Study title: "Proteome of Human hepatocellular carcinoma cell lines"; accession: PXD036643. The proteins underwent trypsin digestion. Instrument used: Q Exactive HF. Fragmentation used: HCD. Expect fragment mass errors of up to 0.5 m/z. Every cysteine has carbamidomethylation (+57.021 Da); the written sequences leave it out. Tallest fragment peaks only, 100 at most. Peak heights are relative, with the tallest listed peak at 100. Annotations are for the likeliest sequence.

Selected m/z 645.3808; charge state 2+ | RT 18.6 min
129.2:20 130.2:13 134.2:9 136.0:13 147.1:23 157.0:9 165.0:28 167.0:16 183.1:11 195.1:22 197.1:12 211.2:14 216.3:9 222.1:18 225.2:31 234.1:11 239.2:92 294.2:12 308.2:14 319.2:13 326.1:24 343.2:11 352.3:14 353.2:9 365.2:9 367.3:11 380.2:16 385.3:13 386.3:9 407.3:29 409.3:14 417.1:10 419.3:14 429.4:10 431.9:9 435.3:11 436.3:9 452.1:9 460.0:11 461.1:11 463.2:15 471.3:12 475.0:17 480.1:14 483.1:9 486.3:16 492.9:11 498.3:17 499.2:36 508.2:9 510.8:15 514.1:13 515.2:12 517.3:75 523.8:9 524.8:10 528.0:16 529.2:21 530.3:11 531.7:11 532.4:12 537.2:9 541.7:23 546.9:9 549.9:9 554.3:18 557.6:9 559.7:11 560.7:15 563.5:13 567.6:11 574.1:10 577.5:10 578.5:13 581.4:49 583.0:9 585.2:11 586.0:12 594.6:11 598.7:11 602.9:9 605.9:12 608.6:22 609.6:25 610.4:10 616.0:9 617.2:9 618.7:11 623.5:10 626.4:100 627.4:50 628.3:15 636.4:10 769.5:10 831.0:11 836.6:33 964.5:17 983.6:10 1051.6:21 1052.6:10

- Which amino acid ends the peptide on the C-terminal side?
  It is lysine (K).

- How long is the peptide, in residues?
  12 amino acid residues.

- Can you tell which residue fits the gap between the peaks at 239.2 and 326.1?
  With a residue mass of 87.0, serine (S) matches the gap of 86.9.

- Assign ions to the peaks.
  147.1	y1
211.2	a2
239.2	b2
308.2	b3-H2O
319.2	y3
326.1	b3
517.3	y10-H2O^2+
626.4	y6
627.4	y6 M+1
836.6	y8
964.5	y9
1051.6	y10
1052.6	y10 M+1

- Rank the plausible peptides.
  THSKPLPPLTAK
Reliability: 99%

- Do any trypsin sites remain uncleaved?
  Missed cleavages: none.

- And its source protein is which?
  Inner nuclear membrane protein Man1 (LEMD3, Q9Y2U8), residues 289 to 300.

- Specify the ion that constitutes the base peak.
  m/z: 626.4 | Ion: y6 | Description: the last 6 residues (PPLTAK), charge 1+

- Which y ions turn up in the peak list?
  y1, y3, y6, y8, y9 and y10.